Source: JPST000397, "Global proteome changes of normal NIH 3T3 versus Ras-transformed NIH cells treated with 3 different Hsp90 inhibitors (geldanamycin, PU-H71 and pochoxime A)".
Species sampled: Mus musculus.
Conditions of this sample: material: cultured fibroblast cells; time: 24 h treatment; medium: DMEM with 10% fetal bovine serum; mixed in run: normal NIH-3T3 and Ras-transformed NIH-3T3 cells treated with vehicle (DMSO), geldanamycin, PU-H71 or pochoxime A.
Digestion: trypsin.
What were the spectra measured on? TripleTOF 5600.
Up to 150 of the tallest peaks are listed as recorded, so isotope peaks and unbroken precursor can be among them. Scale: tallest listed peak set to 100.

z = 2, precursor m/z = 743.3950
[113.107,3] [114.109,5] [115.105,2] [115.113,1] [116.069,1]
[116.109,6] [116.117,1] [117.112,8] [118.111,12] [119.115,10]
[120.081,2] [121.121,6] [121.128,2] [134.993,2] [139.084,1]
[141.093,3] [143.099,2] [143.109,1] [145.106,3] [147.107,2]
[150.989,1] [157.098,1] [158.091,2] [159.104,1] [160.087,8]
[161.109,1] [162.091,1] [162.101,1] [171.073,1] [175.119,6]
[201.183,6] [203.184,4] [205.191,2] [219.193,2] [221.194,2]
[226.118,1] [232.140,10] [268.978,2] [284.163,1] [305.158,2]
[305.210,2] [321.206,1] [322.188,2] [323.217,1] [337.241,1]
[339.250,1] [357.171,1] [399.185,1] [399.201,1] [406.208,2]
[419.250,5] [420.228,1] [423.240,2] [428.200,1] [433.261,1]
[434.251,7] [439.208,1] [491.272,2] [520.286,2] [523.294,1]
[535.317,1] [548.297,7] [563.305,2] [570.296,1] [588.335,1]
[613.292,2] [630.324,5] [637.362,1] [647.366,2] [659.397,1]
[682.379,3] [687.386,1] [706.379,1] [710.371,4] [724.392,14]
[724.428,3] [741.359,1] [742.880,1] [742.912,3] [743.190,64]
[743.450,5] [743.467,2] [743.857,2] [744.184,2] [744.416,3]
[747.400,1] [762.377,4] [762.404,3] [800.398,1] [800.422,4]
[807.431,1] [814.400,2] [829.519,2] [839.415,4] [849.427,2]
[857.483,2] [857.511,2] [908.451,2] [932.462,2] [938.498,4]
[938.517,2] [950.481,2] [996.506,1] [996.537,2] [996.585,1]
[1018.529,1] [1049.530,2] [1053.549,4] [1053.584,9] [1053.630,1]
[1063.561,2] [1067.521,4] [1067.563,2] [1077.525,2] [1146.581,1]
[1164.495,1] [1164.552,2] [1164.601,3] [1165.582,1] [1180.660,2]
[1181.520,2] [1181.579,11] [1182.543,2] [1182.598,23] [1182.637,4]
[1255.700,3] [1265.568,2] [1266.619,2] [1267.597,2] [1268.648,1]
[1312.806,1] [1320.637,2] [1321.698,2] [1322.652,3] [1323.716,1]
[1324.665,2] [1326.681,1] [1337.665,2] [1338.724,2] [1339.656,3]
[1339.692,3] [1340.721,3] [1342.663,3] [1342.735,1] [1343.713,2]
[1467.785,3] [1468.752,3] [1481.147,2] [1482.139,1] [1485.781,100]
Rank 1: [iTRAQ8plex]-NEVDSTLTFR
Reliability: very high, 99%
PTMs: an iTRAQ 8-plex tag on the N-terminus | Theoretical neutral mass: 1484.7778 Da | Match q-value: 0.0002 | Source protein: Succinate dehydrogenase [ubiquinone] iron-sulfur subunit, mitochondrial (Sdhb, Q9CQA3) | Organism: Mus musculus | Neutral mass: 1484.775 Da | Order not fixed by the main ion series: none
Annotation: 175.119 -> y1; 322.188 -> y2; 423.240 -> y3; 637.362 -> y5; 724.392 -> y6; 839.415 -> y7; 938.498 -> y8; 1067.521 -> y9; 419.250 -> b1; 548.297 -> b2; 647.366 -> b3; 762.404 -> b4; 849.427 -> b5; 950.481 -> b6; 1063.561 -> b7; 1164.601 -> b8; 158.091 -> y1-NH3; 305.158 -> y2-NH3; 406.208 -> y3-NH3; 706.379 -> y6-H2O; 1049.530 -> y9-H2O; 932.462 -> b6-H2O; 1146.581 -> b8-H2O; 1485.781 -> precursor; 305.210 -> tag ion; 113.107 -> reporter; 114.109 -> reporter; 115.105 -> reporter; 115.113 -> reporter; 116.109 -> reporter; 116.117 -> reporter; 117.112 -> reporter; 118.111 -> reporter; 119.115 -> reporter; 121.121 -> reporter